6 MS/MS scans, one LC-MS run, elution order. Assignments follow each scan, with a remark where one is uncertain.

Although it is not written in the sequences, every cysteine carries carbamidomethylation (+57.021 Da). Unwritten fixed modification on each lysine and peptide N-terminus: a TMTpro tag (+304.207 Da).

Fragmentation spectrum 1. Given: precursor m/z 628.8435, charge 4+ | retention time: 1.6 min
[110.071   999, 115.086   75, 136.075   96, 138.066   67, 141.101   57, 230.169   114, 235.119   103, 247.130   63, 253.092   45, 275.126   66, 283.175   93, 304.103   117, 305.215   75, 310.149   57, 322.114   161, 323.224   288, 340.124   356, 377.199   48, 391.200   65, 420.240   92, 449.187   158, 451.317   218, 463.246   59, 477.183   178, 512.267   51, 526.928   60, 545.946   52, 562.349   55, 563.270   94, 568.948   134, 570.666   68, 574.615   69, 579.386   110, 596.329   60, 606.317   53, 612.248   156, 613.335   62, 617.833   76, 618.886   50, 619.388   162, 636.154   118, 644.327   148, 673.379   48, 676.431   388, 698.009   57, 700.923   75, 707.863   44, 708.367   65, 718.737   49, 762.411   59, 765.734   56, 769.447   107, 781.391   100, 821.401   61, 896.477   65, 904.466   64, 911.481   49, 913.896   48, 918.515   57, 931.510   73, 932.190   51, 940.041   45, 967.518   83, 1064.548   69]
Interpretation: DSHHPARTAHYGSLPQK with an M+2 precursor
Certainty: firm
Mods: only the fixed ones | Intensity explained: 37%
Fragment assignments:
[110.071   999 "imm. H", 115.086   75 "unknown", 136.075   96 "imm. Y", 138.066   67 "unknown", 141.101   57 "unknown", 230.169   114 "unknown", 235.119   103 "unknown", 247.130   63 "unknown", 253.092   45 "unknown", 275.126   66 "unknown", 283.175   93 "unknown", 304.103   117 "unknown", 305.215   75 "intact tag", 310.149   57 "int. TAH", 322.114   161 "unknown", 323.224   288 "unknown", 340.124   356 "unknown", 377.199   48 "unknown", 391.200   65 "b4^2", 420.240   92 "b1", 449.187   158 "unknown", 451.317   218 "y1", 463.246   59 "unknown", 477.183   178 "unknown", 512.267   51 "unknown", 526.928   60 "unknown", 545.946   52 "unknown", 562.349   55 "y2-NH3", 563.270   94 "unknown", 568.948   134 "unknown", 570.666   68 "unknown", 574.615   69 "b13^3", 579.386   110 "y2", 596.329   60 "unknown", 606.317   53 "unknown", 612.248   156 "unknown", 613.335   62 "unknown", 617.833   76 "unknown", 618.886   50 "unknown", 619.388   162 "unknown", 636.154   118 "unknown", 644.327   148 "b3", 673.379   48 "unknown", 676.431   388 "y3", 698.009   57 "unknown", 700.923   75 "unknown", 707.863   44 "b10^2", 708.367   65 "b10^2 13C", 718.737   49 "unknown", 762.411   59 "unknown", 765.734   56 "unknown", 769.447   107 "unknown", 781.391   100 "b4", 821.401   61 "unknown", 896.477   65 "unknown", 904.466   64 "unknown", 911.481   49 "unknown", 913.896   48 "unknown", 918.515   57 "unknown", 931.510   73 "unknown", 932.190   51 "unknown", 940.041   45 "unknown", 967.518   83 "unknown", 1064.548   69 "unknown"]

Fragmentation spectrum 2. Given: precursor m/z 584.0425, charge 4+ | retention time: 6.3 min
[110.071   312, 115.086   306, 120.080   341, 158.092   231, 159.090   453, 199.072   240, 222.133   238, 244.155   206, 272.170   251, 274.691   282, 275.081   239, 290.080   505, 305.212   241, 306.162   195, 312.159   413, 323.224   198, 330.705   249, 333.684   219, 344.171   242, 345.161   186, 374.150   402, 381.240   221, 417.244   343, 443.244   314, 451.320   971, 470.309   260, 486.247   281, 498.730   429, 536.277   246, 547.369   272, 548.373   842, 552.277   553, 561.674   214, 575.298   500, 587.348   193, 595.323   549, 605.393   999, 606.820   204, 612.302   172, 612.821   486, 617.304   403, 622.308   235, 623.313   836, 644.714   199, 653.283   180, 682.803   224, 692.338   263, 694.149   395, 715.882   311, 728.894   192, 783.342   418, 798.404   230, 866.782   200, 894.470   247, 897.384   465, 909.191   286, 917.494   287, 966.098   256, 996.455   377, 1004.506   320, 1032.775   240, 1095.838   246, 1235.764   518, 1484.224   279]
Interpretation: CSACNVWRVCEGPK with an M+2 precursor
Certainty: good
Mods: only the fixed ones | Intensity explained: 35%
Fragment assignments:
[110.071   312 "unknown", 115.086   306 "unknown", 120.080   341 "unknown", 158.092   231 "unknown", 159.090   453 "imm. W", 199.072   240 "unknown", 222.133   238 "unknown", 244.155   206 "unknown", 272.170   251 "unknown", 274.691   282 "y2^2", 275.081   239 "unknown", 290.080   505 "unknown", 305.212   241 "intact tag", 306.162   195 "unknown", 312.159   413 "unknown", 323.224   198 "unknown", 330.705   249 "unknown", 333.684   219 "unknown", 344.171   242 "unknown", 345.161   186 "unknown", 374.150   402 "int. CNV", 381.240   221 "unknown", 417.244   343 "unknown", 443.244   314 "unknown", 451.320   971 "y1", 470.309   260 "unknown", 486.247   281 "unknown", 498.730   429 "unknown", 536.277   246 "unknown", 547.369   272 "unknown", 548.373   842 "y2", 552.277   553 "b2", 561.674   214 "unknown", 575.298   500 "unknown", 587.348   193 "unknown", 595.323   549 "a3", 605.393   999 "y3", 606.820   204 "unknown", 612.302   172 "unknown", 612.821   486 "unknown", 617.304   403 "unknown", 622.308   235 "unknown", 623.313   836 "b3", 644.714   199 "unknown", 653.283   180 "unknown", 682.803   224 "unknown", 692.338   263 "unknown", 694.149   395 "unknown", 715.882   311 "unknown", 728.894   192 "unknown", 783.342   418 "b4", 798.404   230 "unknown", 866.782   200 "unknown", 894.470   247 "y5", 897.384   465 "b5", 909.191   286 "unknown", 917.494   287 "unknown", 966.098   256 "unknown", 996.455   377 "b6", 1004.506   320 "unknown", 1032.775   240 "unknown", 1095.838   246 "unknown", 1235.764   518 "unknown", 1484.224   279 "unknown"]

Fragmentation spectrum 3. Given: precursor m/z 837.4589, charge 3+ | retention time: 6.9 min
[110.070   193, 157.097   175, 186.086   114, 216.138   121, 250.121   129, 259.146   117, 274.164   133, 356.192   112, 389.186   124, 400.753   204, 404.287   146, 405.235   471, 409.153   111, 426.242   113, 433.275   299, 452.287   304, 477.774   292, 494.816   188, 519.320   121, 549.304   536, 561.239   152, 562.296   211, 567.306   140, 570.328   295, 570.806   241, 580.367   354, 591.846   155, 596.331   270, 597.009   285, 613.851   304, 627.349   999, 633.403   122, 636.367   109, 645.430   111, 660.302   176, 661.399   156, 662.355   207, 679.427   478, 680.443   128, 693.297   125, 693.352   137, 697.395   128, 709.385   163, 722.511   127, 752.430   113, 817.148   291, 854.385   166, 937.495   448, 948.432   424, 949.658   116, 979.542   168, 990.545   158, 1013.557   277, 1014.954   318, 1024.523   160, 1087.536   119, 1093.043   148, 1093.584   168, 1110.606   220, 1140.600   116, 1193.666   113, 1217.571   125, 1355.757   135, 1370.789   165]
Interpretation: GR[Deamidated]LHGQEGLFPGNYVEK
Certainty: good
Mods: citrullination on R2 | Intensity explained: 31%
Fragment assignments:
[110.070   193 "imm. H", 157.097   175 "unknown", 186.086   114 "unknown", 216.138   121 "unknown", 250.121   129 "unknown", 259.146   117 "unknown", 274.164   133 "unknown", 356.192   112 "unknown", 389.186   124 "unknown", 400.753   204 "unknown", 404.287   146 "unknown", 405.235   471 "b5-NH3^2", 409.153   111 "unknown", 426.242   113 "unknown", 433.275   299 "unknown", 452.287   304 "unknown", 477.774   292 "b6^2", 494.816   188 "unknown", 519.320   121 "b2", 549.304   536 "unknown", 561.239   152 "unknown", 562.296   211 "b8-NH3^2", 567.306   140 "unknown", 570.328   295 "unknown", 570.806   241 "b8^2", 580.367   354 "y2", 591.846   155 "unknown", 596.331   270 "unknown", 597.009   285 "unknown", 613.851   304 "unknown", 627.349   999 "b9^2", 633.403   122 "unknown", 636.367   109 "unknown", 645.430   111 "unknown", 660.302   176 "unknown", 661.399   156 "unknown", 662.355   207 "unknown", 679.427   478 "y3", 680.443   128 "unknown", 693.297   125 "unknown", 693.352   137 "unknown", 697.395   128 "unknown", 709.385   163 "unknown", 722.511   127 "unknown", 752.430   113 "b4-NH3", 817.148   291 "unknown", 854.385   166 "unknown", 937.495   448 "unknown", 948.432   424 "unknown", 949.658   116 "unknown", 979.542   168 "unknown", 990.545   158 "unknown", 1013.557   277 "y6", 1014.954   318 "unknown", 1024.523   160 "unknown", 1087.536   119 "unknown", 1093.043   148 "unknown", 1093.584   168 "y7-NH3", 1110.606   220 "y7", 1140.600   116 "b8", 1193.666   113 "unknown", 1217.571   125 "unknown", 1355.757   135 "unknown", 1370.789   165 "unknown"]

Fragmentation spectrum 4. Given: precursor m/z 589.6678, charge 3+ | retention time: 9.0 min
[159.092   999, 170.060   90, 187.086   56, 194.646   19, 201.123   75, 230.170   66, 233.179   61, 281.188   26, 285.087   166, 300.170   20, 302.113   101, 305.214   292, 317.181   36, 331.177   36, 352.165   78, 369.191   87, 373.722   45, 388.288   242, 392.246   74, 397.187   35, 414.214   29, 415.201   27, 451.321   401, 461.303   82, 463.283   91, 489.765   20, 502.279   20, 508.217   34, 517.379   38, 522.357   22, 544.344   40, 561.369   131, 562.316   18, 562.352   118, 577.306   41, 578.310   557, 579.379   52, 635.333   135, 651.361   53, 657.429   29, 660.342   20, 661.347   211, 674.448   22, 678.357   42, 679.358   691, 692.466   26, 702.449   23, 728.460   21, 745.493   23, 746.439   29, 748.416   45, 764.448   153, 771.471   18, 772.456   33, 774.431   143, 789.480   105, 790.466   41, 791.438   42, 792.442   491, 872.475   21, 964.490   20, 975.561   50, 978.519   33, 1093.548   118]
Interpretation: unassigned

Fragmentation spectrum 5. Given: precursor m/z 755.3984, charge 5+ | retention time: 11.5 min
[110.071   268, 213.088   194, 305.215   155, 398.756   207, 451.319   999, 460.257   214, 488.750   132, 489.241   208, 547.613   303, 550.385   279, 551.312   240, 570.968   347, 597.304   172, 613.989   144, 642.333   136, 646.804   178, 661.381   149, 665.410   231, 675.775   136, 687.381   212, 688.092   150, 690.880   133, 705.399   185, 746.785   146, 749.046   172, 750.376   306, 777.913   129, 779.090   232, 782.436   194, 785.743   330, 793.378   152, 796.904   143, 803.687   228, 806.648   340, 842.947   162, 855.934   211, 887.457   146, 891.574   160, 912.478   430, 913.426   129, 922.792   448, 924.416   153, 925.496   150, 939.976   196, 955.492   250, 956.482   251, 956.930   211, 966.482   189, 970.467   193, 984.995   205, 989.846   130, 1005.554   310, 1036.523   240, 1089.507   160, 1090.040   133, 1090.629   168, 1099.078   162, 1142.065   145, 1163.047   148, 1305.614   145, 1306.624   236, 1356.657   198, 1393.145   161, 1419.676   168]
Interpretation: HFEQMKDDAIVCNIGHFDVEIDVK with an M+1 precursor
Certainty: good
Mods: only the fixed ones | Intensity explained: 31%
Fragment assignments:
[110.071   268 "imm. H", 213.088   194 "unknown", 305.215   155 "intact tag", 398.756   207 "unknown", 451.319   999 "y1", 460.257   214 "unknown", 488.750   132 "unknown", 489.241   208 "b5^2", 547.613   303 "unknown", 550.385   279 "y2", 551.312   240 "unknown", 570.968   347 "b9^3", 597.304   172 "unknown", 613.989   144 "unknown", 642.333   136 "unknown", 646.804   178 "unknown", 661.381   149 "unknown", 665.410   231 "y3", 675.775   136 "unknown", 687.381   212 "unknown", 688.092   150 "unknown", 690.880   133 "unknown", 705.399   185 "b6^2", 746.785   146 "unknown", 749.046   172 "unknown", 750.376   306 "unknown", 777.913   129 "unknown", 779.090   232 "unknown", 782.436   194 "unknown", 785.743   330 "unknown", 793.378   152 "unknown", 796.904   143 "unknown", 803.687   228 "unknown", 806.648   340 "unknown", 842.947   162 "unknown", 855.934   211 "b9^2", 887.457   146 "unknown", 891.574   160 "unknown", 912.478   430 "b10^2", 913.426   129 "unknown", 922.792   448 "b18^3", 924.416   153 "unknown", 925.496   150 "unknown", 939.976   196 "unknown", 955.492   250 "unknown", 956.482   251 "unknown", 956.930   211 "unknown", 966.482   189 "y14-NH3^2", 970.467   193 "unknown", 984.995   205 "unknown", 989.846   130 "unknown", 1005.554   310 "unknown", 1036.523   240 "b21^3", 1089.507   160 "unknown", 1090.040   133 "b13-H2O^2", 1090.629   168 "unknown", 1099.078   162 "unknown", 1142.065   145 "unknown", 1163.047   148 "unknown", 1305.614   145 "unknown", 1306.624   236 "unknown", 1356.657   198 "unknown", 1393.145   161 "unknown", 1419.676   168 "unknown"]

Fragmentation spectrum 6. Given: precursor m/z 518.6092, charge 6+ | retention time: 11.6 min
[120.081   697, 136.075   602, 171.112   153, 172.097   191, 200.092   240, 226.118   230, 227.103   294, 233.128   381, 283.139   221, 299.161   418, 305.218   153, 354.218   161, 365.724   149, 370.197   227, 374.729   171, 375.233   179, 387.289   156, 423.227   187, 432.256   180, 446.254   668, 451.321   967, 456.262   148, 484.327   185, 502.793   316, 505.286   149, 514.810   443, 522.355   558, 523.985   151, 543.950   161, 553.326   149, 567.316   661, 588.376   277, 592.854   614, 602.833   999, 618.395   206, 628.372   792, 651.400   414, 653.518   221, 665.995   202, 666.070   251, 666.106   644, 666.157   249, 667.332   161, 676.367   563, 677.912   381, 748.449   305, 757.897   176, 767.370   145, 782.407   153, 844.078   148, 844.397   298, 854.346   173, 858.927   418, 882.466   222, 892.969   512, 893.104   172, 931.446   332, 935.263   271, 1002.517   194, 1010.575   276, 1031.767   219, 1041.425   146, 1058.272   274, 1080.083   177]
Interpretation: RGPFELEAFYSDPQGVPYPEAK with an M+1 precursor
Certainty: firm
Mods: only the fixed ones | Intensity explained: 41%
Fragment assignments:
[120.081   697 "imm. F", 136.075   602 "imm. Y", 171.112   153 "unknown", 172.097   191 "unknown", 200.092   240 "unknown", 226.118   230 "unknown", 227.103   294 "unknown", 233.128   381 "unknown", 283.139   221 "int. PQG", 299.161   418 "unknown", 305.218   153 "unknown", 354.218   161 "unknown", 365.724   149 "y4-H2O^2", 370.197   227 "unknown", 374.729   171 "y4^2", 375.233   179 "y4^2 13C", 387.289   156 "unknown", 423.227   187 "unknown", 432.256   180 "unknown", 446.254   668 "b5^2", 451.321   967 "y1", 456.262   148 "y5^2", 484.327   185 "unknown", 502.793   316 "b6^2", 505.286   149 "unknown", 514.810   443 "unknown", 522.355   558 "y2", 523.985   151 "unknown", 543.950   161 "unknown", 553.326   149 "unknown", 567.316   661 "b7^2", 588.376   277 "unknown", 592.854   614 "unknown", 602.833   999 "b8^2", 618.395   206 "unknown", 628.372   792 "unknown", 651.400   414 "y3", 653.518   221 "unknown", 665.995   202 "unknown", 666.070   251 "unknown", 666.106   644 "unknown", 666.157   249 "unknown", 667.332   161 "unknown", 676.367   563 "b9^2", 677.912   381 "unknown", 748.449   305 "y4", 757.897   176 "b10^2", 767.370   145 "unknown", 782.407   153 "unknown", 844.078   148 "unknown", 844.397   298 "unknown", 854.346   173 "unknown", 858.927   418 "b12^2", 882.466   222 "unknown", 892.969   512 "unknown", 893.104   172 "unknown", 931.446   332 "unknown", 935.263   271 "unknown", 1002.517   194 "unknown", 1010.575   276 "unknown", 1031.767   219 "unknown", 1041.425   146 "unknown", 1058.272   274 "unknown", 1080.083   177 "unknown"]

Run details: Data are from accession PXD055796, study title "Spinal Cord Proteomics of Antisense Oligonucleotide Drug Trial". The material is from Homo sapiens. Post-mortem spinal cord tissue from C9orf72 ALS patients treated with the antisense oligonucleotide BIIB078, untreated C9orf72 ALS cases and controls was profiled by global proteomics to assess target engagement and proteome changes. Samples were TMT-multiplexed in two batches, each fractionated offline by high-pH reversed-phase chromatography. Recorded for this sample: run type: fraction series; material: spinal cord tissue; extract: high-pH reversed-phase peptide fraction; fraction: 86. Proteolytic enzyme: trypsin. Setup: Orbitrap Astral, HCD.